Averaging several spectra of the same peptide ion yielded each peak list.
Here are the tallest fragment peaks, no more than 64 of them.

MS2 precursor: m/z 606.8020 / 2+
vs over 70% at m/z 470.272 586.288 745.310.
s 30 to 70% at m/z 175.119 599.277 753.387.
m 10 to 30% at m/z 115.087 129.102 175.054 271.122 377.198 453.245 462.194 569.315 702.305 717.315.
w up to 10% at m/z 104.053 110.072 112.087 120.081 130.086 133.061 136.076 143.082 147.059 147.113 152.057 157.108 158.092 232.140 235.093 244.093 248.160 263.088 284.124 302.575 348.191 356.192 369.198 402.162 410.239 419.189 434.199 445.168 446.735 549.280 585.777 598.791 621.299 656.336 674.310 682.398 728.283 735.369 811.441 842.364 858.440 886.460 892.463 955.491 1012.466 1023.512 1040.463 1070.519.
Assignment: AADGSEISLHGR (90%)
Matched intensity: 16%
Cleavages seen: 8 of 11
Species: Escherichia coli
Residues the ladder does not order: G4-S5, S8-L9
Marked peaks: y1+ (175.119) | y5+ (569.315) | a2+ (115.087) | immonium H (110.072) | y6+ (682.398) | b5+ (402.162) | b2+ (143.082) | y1-NH3+ (158.092) | immonium R-NH3 (112.087) | y2+ (232.140) | y3+ (369.198) | y7+ (811.441) | y10+ (1070.519) | y9+ (955.491) | y1-H2O+ (157.108)

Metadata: Sampled organism(s): Escherichia coli. Ion dissociation was performed by HCD.